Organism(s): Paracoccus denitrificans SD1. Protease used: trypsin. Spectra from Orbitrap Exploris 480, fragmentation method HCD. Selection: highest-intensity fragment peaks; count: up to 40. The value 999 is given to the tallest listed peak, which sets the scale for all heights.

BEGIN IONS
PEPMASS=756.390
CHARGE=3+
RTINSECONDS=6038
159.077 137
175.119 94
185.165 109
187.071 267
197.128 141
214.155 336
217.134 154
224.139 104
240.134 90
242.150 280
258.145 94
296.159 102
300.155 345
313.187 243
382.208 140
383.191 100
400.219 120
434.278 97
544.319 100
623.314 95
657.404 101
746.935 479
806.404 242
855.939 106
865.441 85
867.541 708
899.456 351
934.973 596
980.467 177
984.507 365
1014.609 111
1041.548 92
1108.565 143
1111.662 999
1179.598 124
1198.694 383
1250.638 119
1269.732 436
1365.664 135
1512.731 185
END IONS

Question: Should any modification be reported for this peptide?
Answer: No, none.

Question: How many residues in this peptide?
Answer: A total of 21 residues.

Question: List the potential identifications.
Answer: GEIVASVVFDAAKDELFTAER
Est. probability: 99%

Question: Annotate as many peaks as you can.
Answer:
  934.97 y17++
  984.51 y18++
  899.46 y16++
  300.16 b3+
  187.07 b2+
  806.40 y14++
  1512.73 y13+
  980.47 y8+
  1108.57 y9+
  159.08 a2+
  1365.66 y12+
  1179.60 y10+
  1250.64 y11+
  855.94 y15++
  623.31 y5+
  175.12 y1+
  258.15 VAS internal
  240.13 VAS-H2O internal
  865.44 y7+
Another precursor seems to contribute: QLASPFPLLAAVGAR (2+, m/z 755.94): b2+ 242.15, b3+ 313.19, b4+ 400.22, y6+ 544.32, y7+ 657.40, y9+ 867.54, y10+ 1014.61, y11+ 1111.66, y12+ 1198.69, y13+ 1269.73